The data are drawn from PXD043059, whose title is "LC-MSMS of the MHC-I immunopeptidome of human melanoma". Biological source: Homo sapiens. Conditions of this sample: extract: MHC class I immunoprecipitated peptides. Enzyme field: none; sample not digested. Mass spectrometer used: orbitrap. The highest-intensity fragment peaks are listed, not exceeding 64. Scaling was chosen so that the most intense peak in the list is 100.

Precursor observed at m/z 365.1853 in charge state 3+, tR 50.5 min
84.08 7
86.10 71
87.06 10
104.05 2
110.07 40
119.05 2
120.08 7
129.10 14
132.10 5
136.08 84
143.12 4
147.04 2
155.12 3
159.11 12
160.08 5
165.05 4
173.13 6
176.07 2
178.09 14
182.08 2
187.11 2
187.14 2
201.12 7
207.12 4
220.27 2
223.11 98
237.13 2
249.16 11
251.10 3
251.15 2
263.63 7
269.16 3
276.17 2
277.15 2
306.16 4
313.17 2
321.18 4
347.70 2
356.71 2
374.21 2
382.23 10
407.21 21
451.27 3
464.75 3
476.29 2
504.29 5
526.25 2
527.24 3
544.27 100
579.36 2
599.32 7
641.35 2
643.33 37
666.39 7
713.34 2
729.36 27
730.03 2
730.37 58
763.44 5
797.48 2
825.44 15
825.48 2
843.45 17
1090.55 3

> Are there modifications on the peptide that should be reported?
None to report.

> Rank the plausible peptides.
SYLSVHTRM [0.90]

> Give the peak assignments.
m/z 86.10: Imm-L/I
m/z 104.05: Imm-M
m/z 110.07: Imm-H
m/z 136.08: Imm-Y
m/z 159.11: internal-SV-CO
m/z 173.13: internal-LS-CO
m/z 187.11: internal-SV
m/z 201.12: internal-LS
m/z 223.11: a2
m/z 237.13: internal-VH
m/z 249.16: internal-YL-CO
m/z 251.10: b2
m/z 263.63: y4-H2O 2+
m/z 277.15: internal-YL
m/z 306.16: y2
m/z 313.17: y5-H2O 2+
m/z 407.21: y3
m/z 526.25: y4-H2O
m/z 527.24: y4-NH3
m/z 544.27: y4
m/z 643.33: y5
m/z 713.34: y6-NH3
m/z 730.37: y6
m/z 825.44: y7-H2O
m/z 843.45: y7

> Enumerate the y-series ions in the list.
y2, y3, y4, y5, y6 and y7.

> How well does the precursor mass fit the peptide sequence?
Calc. m/z 365.1868, error -4.1 ppm.

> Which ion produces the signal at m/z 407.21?
At m/z 407.21 the ion is y3, which denotes the last 3 residues (TRM), charge 1+.